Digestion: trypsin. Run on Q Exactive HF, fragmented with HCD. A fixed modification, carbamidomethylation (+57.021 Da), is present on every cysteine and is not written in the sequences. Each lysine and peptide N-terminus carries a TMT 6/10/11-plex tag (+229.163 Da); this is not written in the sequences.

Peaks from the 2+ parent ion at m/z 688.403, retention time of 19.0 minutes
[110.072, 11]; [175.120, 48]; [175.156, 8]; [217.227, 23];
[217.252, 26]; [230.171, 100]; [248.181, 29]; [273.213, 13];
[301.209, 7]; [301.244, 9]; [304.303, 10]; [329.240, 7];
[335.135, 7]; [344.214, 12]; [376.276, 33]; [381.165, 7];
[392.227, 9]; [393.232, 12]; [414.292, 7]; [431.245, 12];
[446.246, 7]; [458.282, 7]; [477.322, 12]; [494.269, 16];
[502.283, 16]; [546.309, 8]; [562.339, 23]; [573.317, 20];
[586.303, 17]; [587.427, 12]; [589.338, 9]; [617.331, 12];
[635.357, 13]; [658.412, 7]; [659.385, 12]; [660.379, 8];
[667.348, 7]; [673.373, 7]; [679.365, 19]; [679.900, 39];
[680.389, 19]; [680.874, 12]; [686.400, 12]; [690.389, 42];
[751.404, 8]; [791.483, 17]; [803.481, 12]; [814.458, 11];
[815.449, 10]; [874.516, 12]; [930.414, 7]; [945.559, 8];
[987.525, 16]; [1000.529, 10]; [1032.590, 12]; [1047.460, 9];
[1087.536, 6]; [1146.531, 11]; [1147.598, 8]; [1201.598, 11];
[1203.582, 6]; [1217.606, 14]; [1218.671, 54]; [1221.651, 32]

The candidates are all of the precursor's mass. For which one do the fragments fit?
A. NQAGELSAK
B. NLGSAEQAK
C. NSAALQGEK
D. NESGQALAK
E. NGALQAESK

Answer: C
The number of matched b and y ions is 4 for A, 4 for B, 14 for C, 4 for D and 4 for E.

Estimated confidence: confident
Assigned peaks:
230.171  intact tag
344.214  b1
376.276  y1
393.232  y5-H2O^2
431.245  b2
502.283  b3
562.339  y3
573.317  b4
658.412  a5
673.373  y4-NH3
686.400  b5
690.389  y4
803.481  y5
814.458  b6
874.516  y6
945.559  y7
1000.529  b8
1032.590  y8